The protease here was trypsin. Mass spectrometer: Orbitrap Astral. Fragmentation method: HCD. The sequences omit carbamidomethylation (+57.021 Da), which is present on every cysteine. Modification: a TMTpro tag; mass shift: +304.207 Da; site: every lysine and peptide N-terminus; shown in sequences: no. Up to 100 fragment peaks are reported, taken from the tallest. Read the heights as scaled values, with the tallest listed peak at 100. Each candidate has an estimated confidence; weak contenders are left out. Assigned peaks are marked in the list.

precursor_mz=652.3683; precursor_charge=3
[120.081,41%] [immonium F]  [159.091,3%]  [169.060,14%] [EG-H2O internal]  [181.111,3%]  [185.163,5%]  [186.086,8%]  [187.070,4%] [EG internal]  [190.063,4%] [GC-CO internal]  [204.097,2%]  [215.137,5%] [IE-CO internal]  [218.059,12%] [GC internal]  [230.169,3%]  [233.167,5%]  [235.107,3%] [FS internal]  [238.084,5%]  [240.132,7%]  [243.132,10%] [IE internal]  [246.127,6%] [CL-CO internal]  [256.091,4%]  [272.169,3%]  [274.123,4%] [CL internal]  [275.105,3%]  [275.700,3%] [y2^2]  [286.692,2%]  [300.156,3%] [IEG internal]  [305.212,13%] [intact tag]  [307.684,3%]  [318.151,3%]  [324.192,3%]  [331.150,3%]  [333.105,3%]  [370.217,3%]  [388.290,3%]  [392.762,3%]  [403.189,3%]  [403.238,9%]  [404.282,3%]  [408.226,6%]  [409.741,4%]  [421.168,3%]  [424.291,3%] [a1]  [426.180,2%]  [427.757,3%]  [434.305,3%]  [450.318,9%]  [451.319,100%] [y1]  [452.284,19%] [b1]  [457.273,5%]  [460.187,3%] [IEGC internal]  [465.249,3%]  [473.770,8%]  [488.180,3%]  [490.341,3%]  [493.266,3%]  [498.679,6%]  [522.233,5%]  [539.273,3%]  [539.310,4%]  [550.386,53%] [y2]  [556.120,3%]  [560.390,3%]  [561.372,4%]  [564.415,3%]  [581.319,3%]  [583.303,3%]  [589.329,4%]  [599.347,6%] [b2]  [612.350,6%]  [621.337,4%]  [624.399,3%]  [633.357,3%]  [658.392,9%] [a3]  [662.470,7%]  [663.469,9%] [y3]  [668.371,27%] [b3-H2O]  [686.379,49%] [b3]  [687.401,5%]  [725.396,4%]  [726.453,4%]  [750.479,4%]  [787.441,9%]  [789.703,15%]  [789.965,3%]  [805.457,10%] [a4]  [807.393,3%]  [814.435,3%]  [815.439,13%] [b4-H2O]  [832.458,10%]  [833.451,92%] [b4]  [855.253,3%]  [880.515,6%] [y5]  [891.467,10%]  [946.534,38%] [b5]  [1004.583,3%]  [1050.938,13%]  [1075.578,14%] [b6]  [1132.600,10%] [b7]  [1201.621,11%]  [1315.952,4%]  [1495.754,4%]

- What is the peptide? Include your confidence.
  FFSFIEGCLVK
Confidence in the match: 99%

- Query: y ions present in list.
  y1, y2, y3 and y5.

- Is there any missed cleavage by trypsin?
  It has none.